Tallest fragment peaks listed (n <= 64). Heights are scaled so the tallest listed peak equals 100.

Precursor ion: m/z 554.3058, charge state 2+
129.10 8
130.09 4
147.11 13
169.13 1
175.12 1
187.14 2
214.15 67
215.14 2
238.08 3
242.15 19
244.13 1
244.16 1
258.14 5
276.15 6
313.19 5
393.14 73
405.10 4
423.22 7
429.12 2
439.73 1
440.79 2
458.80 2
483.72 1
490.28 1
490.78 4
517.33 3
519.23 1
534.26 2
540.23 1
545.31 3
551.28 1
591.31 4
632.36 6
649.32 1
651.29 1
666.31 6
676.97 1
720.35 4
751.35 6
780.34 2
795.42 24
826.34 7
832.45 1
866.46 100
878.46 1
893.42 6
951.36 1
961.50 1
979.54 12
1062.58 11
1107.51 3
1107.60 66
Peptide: [+57.0215]-ALAYDKLEK, 85%
Modified residues: carbamidomethylation on the N-terminus
Formula: C50H82N12O16
Monoisotopic mass: 1106.5972 Da
Cleavages seen: 7 of 8
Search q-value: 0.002
From protein: Myosin-10 (MYH10, P35580)
Organism: Homo sapiens
Order taken from the database: K6-L7
Peak assignments: y1-H2O (129.10); y1-NH3 (130.09); y1 (147.11); a2 (214.15); b2 (242.15); int. DK (244.13); y2-H2O (258.14); y2 (276.15); b3 (313.19); y8++ (490.28); y4 (517.33); precursor-H2O++ (545.31); y5 (632.36); y6 (795.42); b7 (832.45); y7 (866.46); b8 (961.50); y8 (979.54); precursor (1107.60)

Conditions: Sample origin: Homo sapiens. Conditions of this sample: strain: Jurkat T cells with Raji B cells; material: cell lysate; extract: Strep-Tactin affinity purification of PD-1 complexes. Proteins were proteolysed with trypsin. Data acquired on Orbitrap Fusion Lumos. Fragments with a clear isotope pattern were recalculated as singly charged ions.